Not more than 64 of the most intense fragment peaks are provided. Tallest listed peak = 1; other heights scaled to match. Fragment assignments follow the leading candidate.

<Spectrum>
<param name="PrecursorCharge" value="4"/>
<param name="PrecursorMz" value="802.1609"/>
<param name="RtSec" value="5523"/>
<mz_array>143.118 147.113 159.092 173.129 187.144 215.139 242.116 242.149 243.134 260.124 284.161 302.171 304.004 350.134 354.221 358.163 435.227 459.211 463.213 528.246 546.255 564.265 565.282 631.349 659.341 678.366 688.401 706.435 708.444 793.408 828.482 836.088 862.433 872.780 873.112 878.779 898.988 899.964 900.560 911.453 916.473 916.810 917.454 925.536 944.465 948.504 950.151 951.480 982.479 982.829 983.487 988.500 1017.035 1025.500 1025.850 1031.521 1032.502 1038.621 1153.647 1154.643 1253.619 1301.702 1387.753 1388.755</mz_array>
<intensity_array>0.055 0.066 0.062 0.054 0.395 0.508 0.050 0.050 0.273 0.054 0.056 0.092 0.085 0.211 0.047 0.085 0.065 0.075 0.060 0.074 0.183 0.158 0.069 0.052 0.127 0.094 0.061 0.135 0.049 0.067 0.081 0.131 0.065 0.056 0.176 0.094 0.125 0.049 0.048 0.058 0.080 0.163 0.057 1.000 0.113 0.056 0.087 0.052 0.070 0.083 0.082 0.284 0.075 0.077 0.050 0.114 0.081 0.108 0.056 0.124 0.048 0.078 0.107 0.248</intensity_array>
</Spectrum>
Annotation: 147.11 y1+, 688.40 y7+, 900.56 y9+, 898.99 y17++, 948.50 y18++, 1017.04 y19++, 678.37 y19+++, 1253.62 y23++, 836.09 y23+++, 878.78 y24+++, 916.47 y25+++, 950.15 y26+++, 988.50 y27+++, 1031.52 y28+++, 243.13 b2+, 358.16 b3+, 459.21 b4+, 215.14 a2+, 242.15 internal-AGL, 916.81 y25+++ M+1
Top candidate: IEDTLQMDVQHVSSQESLQHVLTAGLQAK
Conf.: very likely
Other possibilities: -
Mods: none
Formula: C136H225N39O48S
Calculated mass: 3204.6085 Da
Explained intensity: 33%
Cleavages seen: 12 of 28
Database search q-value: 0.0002
Protein's organism: Bos taurus
Precursor neutral mass: 3204.614 Da
Likely co-fragmented peptide: TISFDIPPQEILTK, 2+, precursor 801.44. Ions: 302.17 b3+, 564.27 b5+, 828.48 y7+, 925.54 y8+, 1038.62 y9+, 1153.65 y10+, 1387.75 y12+

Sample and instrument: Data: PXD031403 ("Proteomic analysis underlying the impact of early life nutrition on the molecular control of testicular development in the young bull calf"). The sample originates from Bos taurus. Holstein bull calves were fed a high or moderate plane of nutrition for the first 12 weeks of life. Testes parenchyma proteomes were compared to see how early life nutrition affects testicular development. Protease used: trypsin. Instrument: Q Exactive; fragmentation: HCD.